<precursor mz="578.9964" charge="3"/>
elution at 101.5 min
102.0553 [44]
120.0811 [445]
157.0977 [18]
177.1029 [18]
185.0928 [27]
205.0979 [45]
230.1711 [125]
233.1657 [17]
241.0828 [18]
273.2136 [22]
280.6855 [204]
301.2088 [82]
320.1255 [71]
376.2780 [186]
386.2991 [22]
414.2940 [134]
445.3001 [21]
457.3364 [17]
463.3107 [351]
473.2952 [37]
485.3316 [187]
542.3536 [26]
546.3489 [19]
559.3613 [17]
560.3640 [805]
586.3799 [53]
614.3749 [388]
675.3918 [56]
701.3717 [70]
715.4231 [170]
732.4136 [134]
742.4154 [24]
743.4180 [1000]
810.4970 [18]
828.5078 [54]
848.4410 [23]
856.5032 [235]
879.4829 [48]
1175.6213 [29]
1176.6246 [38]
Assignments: b5 at 743.4180; y3 at 560.3640; imm. F at 120.0811; b4 at 614.3749; y2 at 463.3107; b6 at 856.5032; y3^2+ at 280.6855; b3 at 485.3316; y1 at 376.2780; a5 at 715.4231; y5 at 732.4136; b2 at 414.2940; intact tag at 230.1711; b1 at 301.2088; int(FGD) at 320.1255; y4 at 675.3918; a6 at 828.5078; a4 at 586.3799; y6 at 879.4829; int(FG) at 205.0979; imm. E at 102.0553; b9 iso1 at 1176.6246; b9 at 1175.6213; int(PS) at 185.0928; y3-18 at 542.3536; a1 at 273.2136; a2 at 386.2991; y2-18 at 445.3001; int(FG-28) at 177.1029; int(PS-28) at 157.0977; a3 at 457.3364
Putative peptide: (tmt)-ALAEEIFGDPSK(tmt)
Chance of being right: 0.99
PTMs: a TMT 6/10/11-plex tag on the N-terminus and a TMT 6/10/11-plex tag on K12
Formula: C73[13C]8H129N15[15N]2O24
Calculated mass: 1733.9605 Da
Bond coverage: 11 of 11
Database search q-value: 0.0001
From protein: Extracellular solute-binding protein family 3 (Dhaf_1043, B8FZM9)
Observed mass: 1733.967 Da
Stretches of unproven order: none

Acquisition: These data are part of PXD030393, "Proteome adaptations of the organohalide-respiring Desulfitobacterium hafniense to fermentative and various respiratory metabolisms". This one is from Desulfitobacterium hafniense DCB-2. Sample details: strain: DCB-2; material: cells; extract: OFF-Gel peptide fraction; fraction: 01. The peptides result from digestion with trypsin. Spectra were acquired by HCD fragmentation; the instrument was Orbitrap Fusion Lumos.